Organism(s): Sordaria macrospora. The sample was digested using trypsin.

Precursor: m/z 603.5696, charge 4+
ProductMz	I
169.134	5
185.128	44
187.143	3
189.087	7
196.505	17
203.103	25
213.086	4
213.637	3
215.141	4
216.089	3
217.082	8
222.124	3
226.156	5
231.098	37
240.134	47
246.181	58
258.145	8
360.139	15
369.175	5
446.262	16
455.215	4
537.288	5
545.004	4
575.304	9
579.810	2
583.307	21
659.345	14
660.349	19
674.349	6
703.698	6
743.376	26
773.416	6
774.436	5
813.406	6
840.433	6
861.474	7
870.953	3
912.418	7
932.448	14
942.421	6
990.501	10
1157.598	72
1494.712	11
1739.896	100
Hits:
1. ALTEEKPVEEKPKEEVEAEVK (probable)
Modifications: none
Theoretical neutral mass: 2410.2479 Da
Precursor error: +0.6 ppm
Explained intensity: 71%
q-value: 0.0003
Organism: Sordaria macrospora
Precursor neutral mass: 2410.249 Da
Peaks accounted for: y2 (246.181); y4 (446.262); y5 (575.304); y8 (932.448); y10 (1157.598); y15 (1739.896); b2 (185.128); int(LT-CO) (187.143); int(TE-CO) (203.103); int(TE-H2O) (213.086); int(LT) (215.141); int(KP) (226.156); int(TE) (231.098); int(EK-H2O) (240.134); int(EK) (258.145); int(TEE) (360.139); int(PVEE) (455.215); int(PVEEK) (583.307)